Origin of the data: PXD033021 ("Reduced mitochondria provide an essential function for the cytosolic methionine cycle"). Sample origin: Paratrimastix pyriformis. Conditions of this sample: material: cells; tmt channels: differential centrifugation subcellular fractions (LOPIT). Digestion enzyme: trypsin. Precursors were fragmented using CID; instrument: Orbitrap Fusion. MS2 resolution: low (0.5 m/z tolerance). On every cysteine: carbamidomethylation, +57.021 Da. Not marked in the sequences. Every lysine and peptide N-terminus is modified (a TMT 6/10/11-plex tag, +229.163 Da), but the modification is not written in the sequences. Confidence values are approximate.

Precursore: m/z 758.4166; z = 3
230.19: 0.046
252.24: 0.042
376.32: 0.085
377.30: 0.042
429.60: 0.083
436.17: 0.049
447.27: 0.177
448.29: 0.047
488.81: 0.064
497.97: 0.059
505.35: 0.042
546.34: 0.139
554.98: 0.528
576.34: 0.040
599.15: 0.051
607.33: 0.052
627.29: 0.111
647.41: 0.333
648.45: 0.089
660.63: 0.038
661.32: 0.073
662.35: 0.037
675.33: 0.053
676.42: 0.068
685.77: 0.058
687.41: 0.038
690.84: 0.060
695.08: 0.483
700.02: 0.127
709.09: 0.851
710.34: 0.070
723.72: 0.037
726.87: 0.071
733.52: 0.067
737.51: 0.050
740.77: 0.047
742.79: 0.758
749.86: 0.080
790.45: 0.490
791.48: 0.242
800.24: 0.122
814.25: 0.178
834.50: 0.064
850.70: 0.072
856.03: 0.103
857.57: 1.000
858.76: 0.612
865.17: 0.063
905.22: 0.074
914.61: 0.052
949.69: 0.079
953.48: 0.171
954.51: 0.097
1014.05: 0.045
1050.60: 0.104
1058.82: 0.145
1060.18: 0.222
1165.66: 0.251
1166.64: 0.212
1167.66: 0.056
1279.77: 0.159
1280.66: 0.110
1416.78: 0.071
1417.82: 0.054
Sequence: FQAVDYPN[Deamidated]GGHPITVAK
How sure: 98%
PTMs: deamidation on N8
Chemical formula: C99[13C]8H163N23[15N]2O29
Precursor error: +1.0 ppm
Explained intensity: 74%
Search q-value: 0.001
Source protein: GPI anchored protein (PAPYR_1979, A0ABQ8UQH4)
Residues: 320-336
Observed mass: 2272.228 Da
Stretches of unproven order: F1-Q2, P12-I13
Annotation: 857.57 is y(6) | 709.09 is b(11)^2 | 742.79 is y(12)^2 | 858.76 is y(6) isotope | 554.98 is y(9)^2 | 790.45 is b(5) | 647.41 is y(4) | 1165.66 is b(8) | 791.48 is b(5) isotope | 1166.64 is b(8) isotope | 814.25 is b(13)^2 | 447.27 is y(2) | 953.48 is b(6) | 1279.77 is b(10) | 546.34 is y(3) | 700.02 is b(11)-H2O^2 | 800.24 is y(13)^2 | 1280.66 is b(10) isotope | 1050.60 is b(7) | 954.51 is b(6) isotope | 648.45 is y(4) isotope | 376.32 is y(1) | 429.60 is y(6)^2 | 1416.78 is b(11) | 733.52 is y(12)-H2O^2 | 497.97 is y(7)^2 | 1417.82 is b(11) isotope | 675.33 is b(4) | 448.29 is y(2) isotope | 505.35 is b(2) | 576.34 is b(3)